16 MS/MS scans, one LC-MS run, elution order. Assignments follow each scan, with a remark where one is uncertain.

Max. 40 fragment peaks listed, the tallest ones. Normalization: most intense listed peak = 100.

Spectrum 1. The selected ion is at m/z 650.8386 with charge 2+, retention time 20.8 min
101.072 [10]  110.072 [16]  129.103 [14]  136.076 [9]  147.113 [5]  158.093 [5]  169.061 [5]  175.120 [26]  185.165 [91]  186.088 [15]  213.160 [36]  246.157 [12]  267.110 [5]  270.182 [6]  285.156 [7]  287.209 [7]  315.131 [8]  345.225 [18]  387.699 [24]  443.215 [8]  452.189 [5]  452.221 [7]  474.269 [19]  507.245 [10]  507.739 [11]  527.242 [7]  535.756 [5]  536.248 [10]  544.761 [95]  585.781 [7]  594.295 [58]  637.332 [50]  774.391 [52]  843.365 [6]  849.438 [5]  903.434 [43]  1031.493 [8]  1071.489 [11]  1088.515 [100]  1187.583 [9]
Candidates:
- IVGQEHYEVAR 0.99
Mass error: +4.2 ppm
Cleavages seen: 10 of 10
Observed mass: 1299.663 Da
Peak identities: y9 = 1088.515, y9++ = 544.761, a2 = 185.165, y10++ = 594.295, y6 = 774.391, y5 = 637.332, y7 = 903.434, b2 = 213.160, y1 = 175.120, y6++ = 387.699, y4 = 474.269, y3 = 345.225, immonium H = 110.072, int(GQ) = 186.088, y2 = 246.157, y8-NH3++ = 507.739, y9-NH3 = 1071.489, immonium Q = 101.072, y9-NH3++ = 536.248, y8-H2O++ = 507.245, y10 = 1187.583, immonium Y = 136.076, y7-H2O++ = 443.215, int(GQE) = 315.131, y8 = 1031.493, int(VGQ) = 285.156, y7++ = 452.221, y10-NH3++ = 585.781, b3 = 270.182, int(GQEH) = 452.189, y9-H2O++ = 535.756, y1-NH3 = 158.093, int(EH) = 267.110

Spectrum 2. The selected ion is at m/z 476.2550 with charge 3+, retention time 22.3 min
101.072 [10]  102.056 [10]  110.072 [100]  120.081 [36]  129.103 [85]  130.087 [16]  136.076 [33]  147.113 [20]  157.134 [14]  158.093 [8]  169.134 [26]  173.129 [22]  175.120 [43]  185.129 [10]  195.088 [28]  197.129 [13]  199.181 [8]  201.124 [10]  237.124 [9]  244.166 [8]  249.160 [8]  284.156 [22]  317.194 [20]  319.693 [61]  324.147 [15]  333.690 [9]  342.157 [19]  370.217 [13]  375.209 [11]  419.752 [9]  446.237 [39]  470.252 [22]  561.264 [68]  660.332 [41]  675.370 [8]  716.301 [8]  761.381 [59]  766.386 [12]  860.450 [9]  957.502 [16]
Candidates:
- HGFKPVTVDEAAR 0.99
Mass error: +4.7 ppm
Cleavages seen: 10 of 12
Observed mass: 1425.743 Da
Peak identities: immonium H = 110.072, y5 = 561.264, y7 = 761.381, y1 = 175.120, y6 = 660.332, y4 = 446.237, immonium F = 120.081, b2 = 195.088, int(PV-CO) = 169.134, b5++ = 284.156, b4 = 470.252, int(VT-CO) = 173.129, y3 = 317.194, b3 = 342.157, y9 = 957.502, b3-H2O = 324.147, int(PV) = 197.129, b7-H2O++ = 375.209, int(VT) = 201.124, immonium E = 102.056, b6++ = 333.690, y8 = 860.450, y1-NH3 = 158.093

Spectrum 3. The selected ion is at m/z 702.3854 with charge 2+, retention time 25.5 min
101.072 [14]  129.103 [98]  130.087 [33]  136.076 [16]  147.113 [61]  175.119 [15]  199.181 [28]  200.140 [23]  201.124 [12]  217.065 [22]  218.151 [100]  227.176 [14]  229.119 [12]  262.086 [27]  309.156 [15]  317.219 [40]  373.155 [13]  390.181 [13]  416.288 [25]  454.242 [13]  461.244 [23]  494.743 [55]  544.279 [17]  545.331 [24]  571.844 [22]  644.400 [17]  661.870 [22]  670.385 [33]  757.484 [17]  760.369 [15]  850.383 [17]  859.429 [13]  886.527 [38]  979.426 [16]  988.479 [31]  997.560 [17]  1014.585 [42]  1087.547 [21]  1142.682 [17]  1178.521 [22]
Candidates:
- M(ox)NKQELVEVVAK 0.99
Mass error: +5.2 ppm
Cleavages seen: 10 of 11
Observed mass: 1402.756 Da
Peak identities: y2 = 218.151, y1-H2O = 129.103, y1 = 147.113, b8++ = 494.743, y9 = 1014.585, y3 = 317.219, y8 = 886.527, y1-NH3 = 130.087, precursor-CH4SO++ = 670.385, b8 = 988.479, b2 = 262.086, y4 = 416.288, y5 = 545.331, y2-H2O = 200.140, y10++ = 571.844, b9 = 1087.547, y10 = 1142.682, y9-NH3 = 997.560, y6 = 644.400, y7 = 757.484, b9++ = 544.279, b6 = 760.369, immonium Q = 101.072, b3 = 390.181, b4-CH4SO = 454.242, b3-NH3 = 373.155, b7 = 859.429, int(VE) = 229.119, y2-NH3 = 201.124

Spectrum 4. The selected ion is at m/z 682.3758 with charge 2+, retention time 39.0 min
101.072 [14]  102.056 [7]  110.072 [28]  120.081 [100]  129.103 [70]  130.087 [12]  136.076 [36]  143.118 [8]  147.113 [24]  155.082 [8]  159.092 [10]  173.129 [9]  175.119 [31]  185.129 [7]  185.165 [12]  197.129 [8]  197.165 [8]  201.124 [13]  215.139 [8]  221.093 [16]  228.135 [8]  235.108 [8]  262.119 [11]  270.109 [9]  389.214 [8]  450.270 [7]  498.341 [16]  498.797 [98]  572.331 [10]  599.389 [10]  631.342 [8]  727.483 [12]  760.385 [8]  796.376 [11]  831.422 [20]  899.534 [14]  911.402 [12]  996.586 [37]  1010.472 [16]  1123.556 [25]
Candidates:
- YGFPGDKTPIIR 0.99
Mass error: +5.5 ppm
Cleavages seen: 7 of 11
Observed mass: 1362.737 Da
Peak identities: immonium F = 120.081, y9++ = 498.797, y9 = 996.586, immonium Y = 136.076, y1 = 175.119, b2 = 221.093, y4 = 498.341, y8 = 899.534, y6 = 727.483, y5 = 599.389, y10++ = 572.331, int(PGD) = 270.109, int(PG) = 155.082, y8++ = 450.270

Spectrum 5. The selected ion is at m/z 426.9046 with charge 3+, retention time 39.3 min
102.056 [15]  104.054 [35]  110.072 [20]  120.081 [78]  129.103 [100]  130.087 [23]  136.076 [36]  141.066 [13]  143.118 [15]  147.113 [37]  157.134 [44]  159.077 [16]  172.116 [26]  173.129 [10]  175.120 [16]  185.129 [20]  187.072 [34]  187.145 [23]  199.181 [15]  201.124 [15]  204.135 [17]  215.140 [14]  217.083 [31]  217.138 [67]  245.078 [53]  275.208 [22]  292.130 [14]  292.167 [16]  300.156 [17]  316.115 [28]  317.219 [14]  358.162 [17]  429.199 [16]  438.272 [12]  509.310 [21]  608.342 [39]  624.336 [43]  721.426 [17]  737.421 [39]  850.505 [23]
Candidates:
- LADELIDAYKK 0.50
- LADELLDAYKK 0.50
Observed mass: 1277.692 Da
Peak identities, assuming the first: y1-H2O = 129.103, a2 = 157.134, y5 = 624.336, y6 = 737.421, y1 = 147.113, immonium Y = 136.076, int(ADE) = 316.115, y7 = 850.505, y1-NH3 = 130.087, y2 = 275.208, y4 = 509.310, b2 = 185.129, int(DEL) = 358.162, b3 = 300.156, b4 = 429.199, immonium E = 102.056, y3 = 438.272

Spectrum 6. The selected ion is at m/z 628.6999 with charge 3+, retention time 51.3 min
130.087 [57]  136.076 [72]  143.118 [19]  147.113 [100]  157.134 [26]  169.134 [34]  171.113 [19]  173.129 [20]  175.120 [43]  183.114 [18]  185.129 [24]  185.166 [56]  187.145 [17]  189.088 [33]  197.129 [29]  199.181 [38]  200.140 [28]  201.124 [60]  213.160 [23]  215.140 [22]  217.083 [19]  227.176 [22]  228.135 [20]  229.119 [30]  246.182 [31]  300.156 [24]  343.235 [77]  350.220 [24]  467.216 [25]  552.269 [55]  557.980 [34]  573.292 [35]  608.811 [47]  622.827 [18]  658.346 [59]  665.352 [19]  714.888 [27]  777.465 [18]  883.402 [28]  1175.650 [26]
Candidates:
- VLHEEVFGPHVAIIPVK 0.99
Mass error: +5.8 ppm
Cleavages seen: 9 of 16
Observed mass: 1883.078 Da
Peak identities: y1 = 147.113, y3 = 343.235, b12++ = 658.346, y1-NH3 = 130.087, a2 = 185.166, b10++ = 573.292, y15+++ = 557.980, y2 = 246.182, b13++ = 714.888, b3 = 350.220, b2 = 213.160, b11++ = 622.827

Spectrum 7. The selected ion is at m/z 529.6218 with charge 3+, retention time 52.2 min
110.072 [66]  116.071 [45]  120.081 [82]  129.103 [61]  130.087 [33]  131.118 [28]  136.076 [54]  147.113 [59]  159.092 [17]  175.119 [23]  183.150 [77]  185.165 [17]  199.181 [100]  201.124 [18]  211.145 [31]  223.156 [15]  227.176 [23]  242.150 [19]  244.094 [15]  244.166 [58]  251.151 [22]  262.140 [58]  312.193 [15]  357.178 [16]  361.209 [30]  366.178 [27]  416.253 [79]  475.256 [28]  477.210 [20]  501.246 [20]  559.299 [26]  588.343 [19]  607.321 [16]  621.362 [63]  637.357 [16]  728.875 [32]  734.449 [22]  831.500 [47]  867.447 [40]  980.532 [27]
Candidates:
- IQDLHITEYLVDK 0.99
Mass error: +5.3 ppm
Cleavages seen: 9 of 12
Observed mass: 1585.844 Da
Peak identities: immonium H = 110.072, y1-H2O = 129.103, y1 = 147.113, y2 = 262.140, immonium Y = 136.076, y7 = 867.447, y1-NH3 = 130.087, y12-NH3++ = 728.875, y3 = 361.209, y8 = 980.532, int(DLH) = 366.178, y9++ = 559.299, b2 = 242.150, b5 = 607.321, y5 = 637.357, b3 = 357.178

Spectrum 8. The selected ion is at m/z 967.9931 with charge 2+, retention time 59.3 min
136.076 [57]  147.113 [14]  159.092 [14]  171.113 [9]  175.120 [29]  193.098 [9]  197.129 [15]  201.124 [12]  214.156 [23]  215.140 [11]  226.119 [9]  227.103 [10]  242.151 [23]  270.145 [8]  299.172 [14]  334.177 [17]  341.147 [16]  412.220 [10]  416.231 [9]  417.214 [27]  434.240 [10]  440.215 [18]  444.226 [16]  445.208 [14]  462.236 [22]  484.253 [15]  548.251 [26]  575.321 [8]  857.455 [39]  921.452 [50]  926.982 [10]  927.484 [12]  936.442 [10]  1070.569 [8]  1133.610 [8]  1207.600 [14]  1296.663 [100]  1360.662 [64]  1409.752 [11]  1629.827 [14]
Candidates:
- QIGYLPENVPLYPEM(ox)R 0.90
Mass error: +5.6 ppm
Cleavages seen: 7 of 15
Observed mass: 1933.972 Da
Peak identities: y11-CH4SO = 1296.663, y11 = 1360.662, immonium Y = 136.076, y7 = 921.452, y7-CH4SO = 857.455, y1 = 175.120, y4 = 548.251, b2 = 242.151, a2 = 214.156, b4 = 462.236, int(PENV) = 440.215, int(IGY) = 334.177, b4-H2O = 444.226, int(PEN) = 341.147, int(VP) = 197.129, y4-CH4SO = 484.253, b4-NH3 = 445.208, b3 = 299.172, y14-CH4SO = 1629.827, y12-CH4SO = 1409.752, a4 = 434.240, int(PE) = 227.103, int(IG) = 171.113, b5 = 575.321, y9-CH4SO = 1070.569

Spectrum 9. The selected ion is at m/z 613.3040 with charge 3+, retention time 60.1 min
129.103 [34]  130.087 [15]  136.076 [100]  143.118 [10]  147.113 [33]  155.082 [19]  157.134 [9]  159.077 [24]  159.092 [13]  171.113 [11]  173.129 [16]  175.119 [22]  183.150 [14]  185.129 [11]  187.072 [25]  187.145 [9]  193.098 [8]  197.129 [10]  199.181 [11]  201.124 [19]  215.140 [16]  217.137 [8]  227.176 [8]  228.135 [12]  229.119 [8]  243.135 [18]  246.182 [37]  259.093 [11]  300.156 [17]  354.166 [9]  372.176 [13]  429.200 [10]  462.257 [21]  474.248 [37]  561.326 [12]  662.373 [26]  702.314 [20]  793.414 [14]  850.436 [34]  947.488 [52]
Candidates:
- DALEELGYPGMTVTDVK 0.99
Mass error: +4.7 ppm
Cleavages seen: 11 of 16
Observed mass: 1836.890 Da
Peak identities: immonium Y = 136.076, y9 = 947.488, y2 = 246.182, y9++ = 474.248, y1-H2O = 129.103, y8 = 850.436, y1 = 147.113, y6 = 662.373, b2 = 187.072, a2 = 159.077, y4 = 462.257, int(PG) = 155.082, int(TV) = 201.124, int(LE) = 243.135, b3 = 300.156, int(LE-CO) = 215.140, int(TV-CO) = 173.129, y1-NH3 = 130.087, y7 = 793.414, int(LEE) = 372.176, y5 = 561.326, int(EE) = 259.093, int(AL) = 185.129, int(LG) = 171.113, int(LG-CO) = 143.118, b4 = 429.200, int(AL-CO) = 157.134, int(LEE-H2O) = 354.166

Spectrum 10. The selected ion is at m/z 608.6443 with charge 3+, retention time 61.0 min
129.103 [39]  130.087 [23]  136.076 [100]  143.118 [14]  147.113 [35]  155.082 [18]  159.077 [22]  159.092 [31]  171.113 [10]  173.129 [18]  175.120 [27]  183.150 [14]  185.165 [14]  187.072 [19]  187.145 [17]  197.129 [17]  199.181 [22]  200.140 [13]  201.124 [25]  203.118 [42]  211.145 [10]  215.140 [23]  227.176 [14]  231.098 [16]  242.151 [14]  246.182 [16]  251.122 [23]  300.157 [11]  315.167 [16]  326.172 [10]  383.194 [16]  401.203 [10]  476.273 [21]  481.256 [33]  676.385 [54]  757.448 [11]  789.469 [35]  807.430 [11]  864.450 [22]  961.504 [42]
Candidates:
- DALTELGYPGMTVTEVK 0.99
Mass error: +4.8 ppm
Cleavages seen: 10 of 16
Observed mass: 1822.911 Da
Peak identities: immonium Y = 136.076, y6 = 676.385, y9 = 961.504, y1-H2O = 129.103, y1 = 147.113, y9++ = 481.256, int(TV) = 201.124, y1-NH3 = 130.087, int(LT) = 215.140, y8 = 864.450, a2 = 159.077, y4 = 476.273, b2 = 187.072, int(TV-CO) = 173.129, int(PG) = 155.082, int(LT-H2O) = 197.129, int(LT-CO) = 187.145, y2 = 246.182, b4-H2O = 383.194, int(TE) = 231.098, int(LG-CO) = 143.118, b3 = 300.157, y7 = 807.430, b4 = 401.203, int(LG) = 171.113

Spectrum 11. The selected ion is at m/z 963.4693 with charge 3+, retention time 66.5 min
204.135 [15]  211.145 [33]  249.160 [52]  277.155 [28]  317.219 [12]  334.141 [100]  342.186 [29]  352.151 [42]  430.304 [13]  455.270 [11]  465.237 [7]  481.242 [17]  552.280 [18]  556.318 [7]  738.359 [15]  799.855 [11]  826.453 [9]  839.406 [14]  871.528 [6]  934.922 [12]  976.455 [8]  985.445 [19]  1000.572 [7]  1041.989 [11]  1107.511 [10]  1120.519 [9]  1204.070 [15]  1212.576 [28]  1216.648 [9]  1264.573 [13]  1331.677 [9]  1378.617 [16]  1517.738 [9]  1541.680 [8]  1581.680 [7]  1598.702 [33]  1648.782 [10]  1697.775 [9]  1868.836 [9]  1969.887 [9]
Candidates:
- STYLPLMLTGNVGYNGSGSHTWAGNYK 0.99
Mass error: +9.0 ppm
Cleavages seen: 16 of 26
Observed mass: 2887.386 Da
Peak identities: b3-H2O = 334.141, int(YL-CO) = 249.160, b3 = 352.151, int(LP) = 211.145, y15 = 1598.702, int(PLM) = 342.186, y23++ = 1212.576, int(YL) = 277.155, y19++ = 985.445, y5 = 552.280, y4 = 481.242, y13 = 1378.617, y23-NH3++ = 1204.070, y6 = 738.359, y7 = 839.406, y12 = 1264.573, y18++ = 934.922, y20++ = 1041.989, y15++ = 799.855, int(LPLM) = 455.270, y21++ = 1107.511, y18 = 1868.836, y19 = 1969.887, y10 = 1120.519, y16 = 1697.775, y14 = 1541.680, b4 = 465.237, y15-NH3 = 1581.680, int(PLMLT) = 556.318

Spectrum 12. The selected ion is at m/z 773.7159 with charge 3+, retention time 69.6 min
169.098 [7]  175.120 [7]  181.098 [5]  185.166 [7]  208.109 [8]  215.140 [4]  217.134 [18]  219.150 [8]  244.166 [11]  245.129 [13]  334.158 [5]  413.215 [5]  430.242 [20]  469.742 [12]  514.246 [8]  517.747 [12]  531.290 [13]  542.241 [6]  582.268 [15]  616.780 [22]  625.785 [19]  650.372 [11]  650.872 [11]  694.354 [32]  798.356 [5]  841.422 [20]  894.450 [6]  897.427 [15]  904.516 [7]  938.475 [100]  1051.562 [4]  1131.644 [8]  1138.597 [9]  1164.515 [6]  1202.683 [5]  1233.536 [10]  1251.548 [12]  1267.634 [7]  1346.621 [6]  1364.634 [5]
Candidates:
- QPFWEQVHESIPFYTPTGR 0.99
Mass error: +6.0 ppm
Cleavages seen: 9 of 18
Observed mass: 2318.126 Da
Peak identities: y8 = 938.475, y6 = 694.354, y4 = 430.242, y7 = 841.422, b10-H2O++ = 625.785, int(PF-CO) = 217.134, b9-H2O++ = 582.268, b7-H2O = 897.427, y5 = 531.290, int(PF) = 245.129, y8++ = 469.742, b10-NH3 = 1251.548, b8-H2O++ = 517.747, y10 = 1138.597, b2-H2O = 208.109, y11 = 1267.634, y1 = 175.120, b4-NH3 = 542.241, b9-NH3 = 1164.515, b6-H2O = 798.356, y4-NH3 = 413.215, b11-NH3 = 1364.634, int(FW) = 334.158, y9 = 1051.562

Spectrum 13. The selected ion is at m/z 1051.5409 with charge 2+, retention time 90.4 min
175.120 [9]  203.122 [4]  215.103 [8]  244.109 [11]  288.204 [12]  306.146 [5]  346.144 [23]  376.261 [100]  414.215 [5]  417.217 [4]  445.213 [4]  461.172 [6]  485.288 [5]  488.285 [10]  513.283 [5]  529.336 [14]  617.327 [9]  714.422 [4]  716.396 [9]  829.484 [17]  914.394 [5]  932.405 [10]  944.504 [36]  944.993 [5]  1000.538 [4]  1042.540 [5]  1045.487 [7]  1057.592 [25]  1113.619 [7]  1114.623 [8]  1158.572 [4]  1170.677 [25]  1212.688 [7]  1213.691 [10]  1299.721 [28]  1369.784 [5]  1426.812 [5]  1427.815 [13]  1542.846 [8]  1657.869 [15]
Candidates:
- VDMVDDKELIDLVEAEIR 0.99
Mass error: +2.8 ppm
Cleavages seen: 15 of 17
Observed mass: 2101.067 Da
Peak identities: y8 = 944.504, y11 = 1299.721, y10 = 1170.677, y9 = 1057.592, b3 = 346.144, y7 = 829.484, y14 = 1657.869, y12 = 1427.815, y2 = 288.204, b8 = 932.405, y4 = 488.285, y1 = 175.120, y5 = 617.327, y6 = 716.396, y13 = 1542.846, b2 = 215.103, b9 = 1045.487, int(DMVD) = 461.172, b8-H2O = 914.394, precursor-H2O++ = 1042.540, b4 = 445.213, b10 = 1158.572, a4 = 417.217

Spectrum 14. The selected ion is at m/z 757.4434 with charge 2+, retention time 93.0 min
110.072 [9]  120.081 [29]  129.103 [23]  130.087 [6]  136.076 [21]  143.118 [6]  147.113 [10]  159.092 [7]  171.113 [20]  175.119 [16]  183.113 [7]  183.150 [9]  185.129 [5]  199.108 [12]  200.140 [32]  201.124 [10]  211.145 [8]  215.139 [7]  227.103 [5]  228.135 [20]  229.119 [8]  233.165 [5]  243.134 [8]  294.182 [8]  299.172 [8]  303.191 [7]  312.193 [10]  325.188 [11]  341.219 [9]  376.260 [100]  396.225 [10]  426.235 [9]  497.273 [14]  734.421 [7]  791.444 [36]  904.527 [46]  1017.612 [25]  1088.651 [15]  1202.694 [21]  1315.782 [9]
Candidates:
- TPLNAIIGFAEVLR 0.99
Mass error: +3.9 ppm
Cleavages seen: 8 of 13
Observed mass: 1512.872 Da
Peak identities: y8 = 904.527, y7 = 791.444, int(LN-CO) = 200.140, immonium F = 120.081, y9 = 1017.612, y11 = 1202.694, int(LN) = 228.135, a2 = 171.113, y1 = 175.119, y10 = 1088.651, b5 = 497.273, b2 = 199.108, int(PLN) = 325.188, int(EV-CO) = 201.124, y7++ = 396.225, b3 = 312.193, int(PL-CO) = 183.150, y12 = 1315.782, b4 = 426.235, int(LNA) = 299.172, b3-H2O = 294.182, int(PL) = 211.145, int(EV) = 229.119, y6 = 734.421, int(AI) = 185.129

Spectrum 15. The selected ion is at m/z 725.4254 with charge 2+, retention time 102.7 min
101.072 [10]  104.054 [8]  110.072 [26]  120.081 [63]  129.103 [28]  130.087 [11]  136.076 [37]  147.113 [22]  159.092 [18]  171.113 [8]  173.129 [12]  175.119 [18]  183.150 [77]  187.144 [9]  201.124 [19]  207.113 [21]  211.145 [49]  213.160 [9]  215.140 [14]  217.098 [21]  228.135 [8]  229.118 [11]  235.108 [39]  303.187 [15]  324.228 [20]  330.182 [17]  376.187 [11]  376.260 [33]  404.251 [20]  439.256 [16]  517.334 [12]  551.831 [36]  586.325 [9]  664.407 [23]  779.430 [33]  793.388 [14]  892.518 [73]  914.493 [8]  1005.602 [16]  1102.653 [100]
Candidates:
- FSIPIIDFISGLK 0.99
Mass error: +5.8 ppm
Cleavages seen: 9 of 12
Observed mass: 1448.836 Da
Peak identities: y10 = 1102.653, int(IP-CO) = 183.150, y8 = 892.518, immonium F = 120.081, int(IP) = 211.145, b2 = 235.108, y10++ = 551.831, y7 = 779.430, y1-H2O = 129.103, y6 = 664.407, y1 = 147.113, a2 = 207.113, b2-H2O = 217.098, int(IPI) = 324.228, y4 = 404.251, int(SI) = 201.124, b3-H2O = 330.182, y9 = 1005.602, int(PIID) = 439.256, int(SI-CO) = 173.129, y5 = 517.334, y1-NH3 = 130.087, int(ID) = 229.118, int(IDF) = 376.187, int(PIIDF) = 586.325, int(GL) = 171.113

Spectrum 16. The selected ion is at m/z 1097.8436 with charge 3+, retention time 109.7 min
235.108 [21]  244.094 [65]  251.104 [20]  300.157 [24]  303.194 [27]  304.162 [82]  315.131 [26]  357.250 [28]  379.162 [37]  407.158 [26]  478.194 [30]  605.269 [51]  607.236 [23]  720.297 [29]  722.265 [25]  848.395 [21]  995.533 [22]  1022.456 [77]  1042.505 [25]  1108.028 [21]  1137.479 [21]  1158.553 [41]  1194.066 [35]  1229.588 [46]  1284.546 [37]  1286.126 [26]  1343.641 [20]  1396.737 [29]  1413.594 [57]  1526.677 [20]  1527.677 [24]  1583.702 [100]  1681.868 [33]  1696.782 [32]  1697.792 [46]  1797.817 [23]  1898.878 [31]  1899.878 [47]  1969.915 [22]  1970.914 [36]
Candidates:
- AGDYAEDLAATMLATTLGIEFDSSKDWDER 0.99
Mass error: +5.0 ppm
Cleavages seen: 19 of 29
Observed mass: 3290.509 Da
Peak identities: y13 = 1583.702, y2 = 304.162, y8 = 1022.456, b3 = 244.094, y11 = 1413.594, y4 = 605.269, y16 isotope = 1899.878, y14 isotope = 1697.792, a4 = 379.162, y10 = 1284.546, y17 isotope = 1970.914, y14 = 1696.782, y16 = 1898.878, b5 = 478.194, y5 = 720.297, b4 = 407.158, b7 = 722.265, y12 isotope = 1527.677, int(DLA) = 300.157, y15 = 1797.817, b6 = 607.236, y17 = 1969.915, y6 = 848.395, int(YA) = 235.108, y9 = 1137.479, y12 = 1526.677

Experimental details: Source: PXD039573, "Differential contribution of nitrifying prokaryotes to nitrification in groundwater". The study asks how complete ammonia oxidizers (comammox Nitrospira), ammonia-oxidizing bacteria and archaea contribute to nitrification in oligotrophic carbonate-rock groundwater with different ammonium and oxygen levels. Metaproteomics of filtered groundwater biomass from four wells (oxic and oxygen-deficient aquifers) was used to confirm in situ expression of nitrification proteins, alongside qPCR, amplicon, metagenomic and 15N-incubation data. Experimental condition: material: groundwater filter biomass (0.2 µm); setting: karstic carbonate rock aquifer groundwater; extract: phenol-chloroform protein extract, in-gel tryptic digest. The sample was digested using trypsin. Fragmentation: HCD; instrument: Q Exactive HF.